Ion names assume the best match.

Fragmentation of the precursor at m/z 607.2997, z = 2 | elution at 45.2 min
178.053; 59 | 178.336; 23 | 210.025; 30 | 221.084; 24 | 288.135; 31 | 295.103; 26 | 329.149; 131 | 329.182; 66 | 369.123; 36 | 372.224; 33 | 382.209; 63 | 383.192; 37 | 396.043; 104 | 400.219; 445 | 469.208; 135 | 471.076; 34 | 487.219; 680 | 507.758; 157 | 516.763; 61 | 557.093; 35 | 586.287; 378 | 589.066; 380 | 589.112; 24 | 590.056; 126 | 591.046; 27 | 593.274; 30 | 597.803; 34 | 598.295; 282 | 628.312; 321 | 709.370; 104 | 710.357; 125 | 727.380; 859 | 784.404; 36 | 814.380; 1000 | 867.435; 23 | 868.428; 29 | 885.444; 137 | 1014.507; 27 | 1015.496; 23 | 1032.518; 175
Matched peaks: 329.149 [y2 +FY], 487.219 [y4 +GT], 586.287 [y5 +V], 814.380 [y7 +PM], 329.182 [b3 +TIN], 400.219 [b4 +A], 628.312 [b6 +PM], 727.380 [b7 +V], 784.404 [b8 +G], 885.444 [b9 +T], 1032.518 [b10 +F], 469.208 [y4-H2O], 382.209 [b4-H2O], 383.192 [b4-NH3], 709.370 [b7-H2O], 710.357 [b7-NH3], 867.435 [b9-H2O], 868.428 [b9-NH3], 1014.507 [b10-H2O], 1015.496 [b10-NH3], 372.224 [a4], 598.295 [precursor-H2O^2+], 288.135 [int MVG]
Matches:
- TINAPMVGTFY (very strong)
Monoisotopic mass: 1212.5849 Da; Backbone bonds with an ion: 7 of 10; Observed mass: 1212.585 Da; Cleavage: one end was not made by the enzyme; Residues whose order the peaks leave open: T1-N3, P5-M6

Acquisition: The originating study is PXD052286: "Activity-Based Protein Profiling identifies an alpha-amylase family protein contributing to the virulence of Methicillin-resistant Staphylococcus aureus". Source species: Staphylococcus aureus. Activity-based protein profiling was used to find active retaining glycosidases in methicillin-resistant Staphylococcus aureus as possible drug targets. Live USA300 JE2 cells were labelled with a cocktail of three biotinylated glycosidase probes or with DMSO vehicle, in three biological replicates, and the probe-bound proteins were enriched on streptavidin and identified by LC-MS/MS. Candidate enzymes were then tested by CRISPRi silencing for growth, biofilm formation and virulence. Recorded for this sample: strain: USA300 JE2; material: cells; medium: tryptic soy agar with 100 mM MgCl2; time: 24 h growth; extract: streptavidin enrichment of probe-labelled proteins. Protease: trypsin. Instrument: LTQ Orbitrap (fragmentation by CID).